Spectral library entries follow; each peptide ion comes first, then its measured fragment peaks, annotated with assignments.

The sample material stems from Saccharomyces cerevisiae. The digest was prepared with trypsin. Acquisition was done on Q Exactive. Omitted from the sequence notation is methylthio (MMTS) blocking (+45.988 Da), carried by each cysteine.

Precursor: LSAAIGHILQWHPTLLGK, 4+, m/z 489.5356
> 147.0758 66
> 147.1121 147 [y1]
> 157.1329 82
> 159.0759 340 [internal SA]
> 159.0913 201 [immonium W]
> 167.0915 58 [internal GH-CO]
> 173.1277 453 [a2]
> 175.1185 64
> 181.0966 138
> 183.1122 129 [b2-H2O]
> 185.0923 73
> 186.1238 62 [y2-H2O]
> 195.0871 368 [internal GH]
> 201.1230 161 [b2]
> 204.1334 237 [y2]
> 223.1553 63
> 230.1122 355 [internal SAA]
> 247.1428 175
> 294.1804 65 [internal PTL-H2O]
> 308.1706 342 [internal IGH]
> 312.1899 159 [internal PTL]
> 314.7052 59 [y6²⁺]
> 315.2043 60
> 317.2178 178 [y3]
> 418.9940 63
> 421.2552 66 [internal IGHI]
> 492.2921 59 [internal HILQ]
> 538.3107 65 [y14³⁺]
> 586.3441 65
> 628.4008 999 [y6]
> 650.3683 63 [b7]
> 689.3763 71
> 735.3940 154
> 750.4220 79 [y13²⁺]
> 765.4550 203 [y7]
> 804.4131 148
> 805.4287 78
> 951.5387 135 [y8]
> 1079.6039 141 [y9]
> 1192.6910 257 [y10]
Estimated probability: 99%

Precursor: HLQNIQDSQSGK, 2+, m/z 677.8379
> 97.4786 62
> 110.0711 881 [immonium H]
> 129.1019 310 [y1-H2O]
> 147.1121 135 [y1]
> 158.9641 106
> 175.1182 78
> 204.1327 237 [y2]
> 223.1546 877 [a2]
> 251.1492 999 [b2]
> 291.1652 300 [y3]
> 361.1973 448 [b3-H2O]
> 379.2083 79 [b3]
> 493.2455 78 [b4]
> 500.2280 204
> 503.1208 258
> 506.2558 308 [y5]
> 522.2104 100
> 578.3371 69 [a5]
> 606.3323 122 [b5]
> 614.3221 104
> 621.2783 119 [y6]
> 634.3430 78
> 660.3013 83
> 734.3854 105 [b6]
> 749.3351 203 [y7]
> 849.4131 114 [b7]
> 862.4264 121 [y8]
> 976.4637 317 [y9]
> 977.4489 82
> 1087.4989 399 [y10-NH3]
> 1088.4879 235
> 1104.5203 431 [y10]
> 1217.5952 292 [y11]
Estimated probability: 99%

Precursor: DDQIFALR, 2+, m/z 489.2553
> 70.0656 67
> 72.0813 90
> 84.0448 51 [immonium Q-NH3]
> 84.0811 76
> 86.0968 193 [immonium L/I]
> 88.0396 25 [a1]
> 101.0712 106 [immonium Q]
> 110.0714 26
> 120.0807 999 [immonium F]
> 129.1019 123
> 130.0859 25
> 136.0755 44
> 147.1125 81
> 159.0914 62
> 165.1017 283
> 175.1187 87 [y1]
> 203.0653 26 [a2]
> 216.0975 81
> 218.1488 97
> 231.0609 66 [b2]
> 242.0802 61
> 256.1638 41
> 259.1078 118
> 276.1333 170
> 283.1143 41
> 286.1385 54
> 317.2174 134
> 359.1178 63 [b3]
> 359.2408 47 [y3]
> 369.1762 26
> 385.2088 70
> 406.2364 47
> 416.2843 89
> 496.2392 57
> 506.3068 176 [y4]
> 572.3724 92
> 619.3864 108 [y5]
> 683.4080 42
> 701.4167 236
> 812.4433 74
Estimated probability: 99%

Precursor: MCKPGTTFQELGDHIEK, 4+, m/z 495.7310
> 147.1125 427 [y1]
> 155.0806 153 [internal PG]
> 165.1018 173
> 183.1123 134
> 185.1645 235
> 205.0455 188
> 221.1272 201
> 230.0946 263
> 238.1178 132 [internal PGT-H2O]
> 240.1339 136
> 241.0809 130
> 251.1494 200 [internal HI]
> 253.0486 137 [a2]
> 256.1287 154 [internal PGT]
> 258.1441 283 [y2-H2O]
> 261.0719 248
> 276.1327 144 [internal FQ]
> 276.1590 181 [y2]
> 278.0977 257 [internal CK]
> 310.1135 372 [internal GDH]
> 339.1651 200
> 349.6765 145 [y6²⁺]
> 389.2396 184 [y3]
> 406.2201 187 [y7²⁺]
> 423.1979 225 [internal LGDH]
> 461.7316 121 [y8-H2O²⁺]
> 525.7631 163 [y9-H2O²⁺]
> 526.2966 308 [y4]
> 526.7571 157
> 552.2389 287
> 665.3243 205
> 680.3438 143 [y6-H2O]
> 698.3456 999 [y6]
> 761.3509 138
> 777.3811 247 [y14-H2O²⁺]
> 786.3846 229 [y14²⁺]
> 811.4289 528 [y7]
> 922.4565 147 [y8-H2O]
> 940.4667 395 [y8]
> 1051.5027 149 [y9-NH3]
Estimated probability: 99%

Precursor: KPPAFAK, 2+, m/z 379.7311
> 56.0500 45
> 60.0560 44
> 70.0291 33
> 70.0655 303 [immonium P]
> 72.0811 176
> 74.0604 150
> 84.0445 143
> 84.0809 999 [immonium K-NH3]
> 86.0965 290
> 101.0708 97
> 101.1071 46 [a1]
> 102.0548 49
> 110.0709 106
> 129.0651 35
> 129.1017 418 [y1-H2O]
> 130.0858 92 [y1-NH3]
> 136.0750 41
> 147.1120 140 [y1]
> 173.0548 30
> 175.1183 106
> 197.1272 38
> 209.1021 38
> 209.1272 91 [b2-NH3]
> 215.1378 40
> 226.1176 32
> 246.1546 71
> 261.1549 30
> 276.1661 38
> 315.6825 69 [y6²⁺]
> 329.1789 57
> 356.6559 42
> 371.2185 37 [p-NH3²⁺]
> 383.2124 34
> 387.2005 30 [internal PAFA]
> 418.2161 31
> 454.2757 35
> 502.2628 41
> 511.2689 43
> 533.3054 141 [y5]
> 630.3577 149 [y6]
Estimated probability: 95%